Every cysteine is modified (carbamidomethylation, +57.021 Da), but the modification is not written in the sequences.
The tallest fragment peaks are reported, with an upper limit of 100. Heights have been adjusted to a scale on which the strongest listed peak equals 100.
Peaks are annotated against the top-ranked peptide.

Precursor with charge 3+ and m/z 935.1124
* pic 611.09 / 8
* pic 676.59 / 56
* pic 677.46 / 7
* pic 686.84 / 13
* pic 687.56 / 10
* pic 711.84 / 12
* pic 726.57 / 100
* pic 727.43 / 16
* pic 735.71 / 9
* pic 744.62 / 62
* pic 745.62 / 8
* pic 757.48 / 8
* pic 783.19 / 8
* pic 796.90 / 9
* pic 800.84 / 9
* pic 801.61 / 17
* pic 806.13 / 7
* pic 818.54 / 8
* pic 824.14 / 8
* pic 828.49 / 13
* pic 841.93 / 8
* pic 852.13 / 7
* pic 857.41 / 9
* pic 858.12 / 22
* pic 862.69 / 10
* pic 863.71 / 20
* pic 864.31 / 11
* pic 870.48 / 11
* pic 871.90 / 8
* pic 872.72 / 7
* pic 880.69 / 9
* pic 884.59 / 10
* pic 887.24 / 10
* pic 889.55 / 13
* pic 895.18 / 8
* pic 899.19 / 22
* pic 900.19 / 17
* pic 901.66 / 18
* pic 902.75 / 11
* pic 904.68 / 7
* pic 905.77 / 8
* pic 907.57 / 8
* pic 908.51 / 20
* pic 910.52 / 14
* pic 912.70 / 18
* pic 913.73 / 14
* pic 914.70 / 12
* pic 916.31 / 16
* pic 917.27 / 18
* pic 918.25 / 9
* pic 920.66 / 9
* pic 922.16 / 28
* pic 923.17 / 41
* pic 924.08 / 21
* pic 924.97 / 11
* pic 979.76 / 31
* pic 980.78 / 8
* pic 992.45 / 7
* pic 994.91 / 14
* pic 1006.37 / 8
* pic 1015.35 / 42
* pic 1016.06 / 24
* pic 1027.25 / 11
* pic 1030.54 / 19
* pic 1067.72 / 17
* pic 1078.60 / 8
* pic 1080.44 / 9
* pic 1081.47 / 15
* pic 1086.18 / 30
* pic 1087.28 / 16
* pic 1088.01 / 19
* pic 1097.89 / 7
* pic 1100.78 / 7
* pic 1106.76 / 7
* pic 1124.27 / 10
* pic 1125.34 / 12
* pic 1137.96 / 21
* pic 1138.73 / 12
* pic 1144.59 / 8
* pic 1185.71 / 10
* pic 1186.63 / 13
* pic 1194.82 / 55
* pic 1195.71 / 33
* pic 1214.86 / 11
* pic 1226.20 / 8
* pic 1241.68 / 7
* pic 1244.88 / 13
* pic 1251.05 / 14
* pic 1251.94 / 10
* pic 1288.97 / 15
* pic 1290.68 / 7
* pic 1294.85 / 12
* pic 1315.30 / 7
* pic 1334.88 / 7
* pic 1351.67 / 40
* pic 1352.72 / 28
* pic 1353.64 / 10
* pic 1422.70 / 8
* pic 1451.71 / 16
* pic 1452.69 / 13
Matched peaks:
- 676.59: y11²⁺
- 783.19: y13²⁺
- 818.54: y14²⁺
- 889.55: b18²⁺
- 1027.25: y19²⁺
- 1081.47: b11
- 1241.68: b24-H2O²⁺
- 1315.30: b25²⁺
- 1351.67: y11
- 1352.72: y11 isotope
Shortlist:
1. LPPLNSETGGN(deam)SANVPDLM(ox)DEFIAER 25%
2. LPPLN(deam)SETGGNSANVPDLM(ox)DEFIAER 15%
3. LPPLNSETGGNSAN(deam)VPDLM(ox)DEFIAER 10%

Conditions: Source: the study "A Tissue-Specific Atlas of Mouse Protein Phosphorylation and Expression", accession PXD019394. The origin of the sample is Mus musculus. Conditions of this sample: run type: fraction series; material: brain; extract: whole proteome, in-gel tryptic digest; fraction: 2. Protein digestion was performed with trypsin. For these measurements the instrument was LTQ Orbitrap and fragmentation was done by CID. The fragment scans are low resolution (about ±0.5 m/z).